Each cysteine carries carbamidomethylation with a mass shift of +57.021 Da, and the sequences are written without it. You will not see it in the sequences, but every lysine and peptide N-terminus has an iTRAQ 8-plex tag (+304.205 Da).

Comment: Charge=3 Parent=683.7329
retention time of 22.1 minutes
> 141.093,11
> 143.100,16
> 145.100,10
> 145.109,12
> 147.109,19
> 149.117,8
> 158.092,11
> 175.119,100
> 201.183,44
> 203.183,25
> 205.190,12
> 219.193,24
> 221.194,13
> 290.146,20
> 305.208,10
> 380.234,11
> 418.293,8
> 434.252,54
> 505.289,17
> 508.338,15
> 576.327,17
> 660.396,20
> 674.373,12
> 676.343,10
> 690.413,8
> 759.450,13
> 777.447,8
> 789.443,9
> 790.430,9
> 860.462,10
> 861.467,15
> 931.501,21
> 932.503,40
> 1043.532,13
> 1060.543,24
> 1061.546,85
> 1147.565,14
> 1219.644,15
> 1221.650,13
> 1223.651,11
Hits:
  LGANVASAQGPTGLGK - about even, 60%
Observed mass: 2048.177 Da
Ions assigned: 418.29 = b1 | 508.34 = y2 | 660.40 = b4

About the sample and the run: Taxonomy: Microcystis aeruginosa. Sample details: strain: FACHB-905; material: cells; medium: BG-11 with varied phosphorus; time: 7 days; mixed conditions: phosphorus 5.4 mg/L (2 replicates), 0.054 mg/L (3 replicates), 0 mg/L (3 replicates); fraction: SCX fraction 5. For digestion, trypsin was used. Instrument = Q Exactive HF; fragmentation = HCD.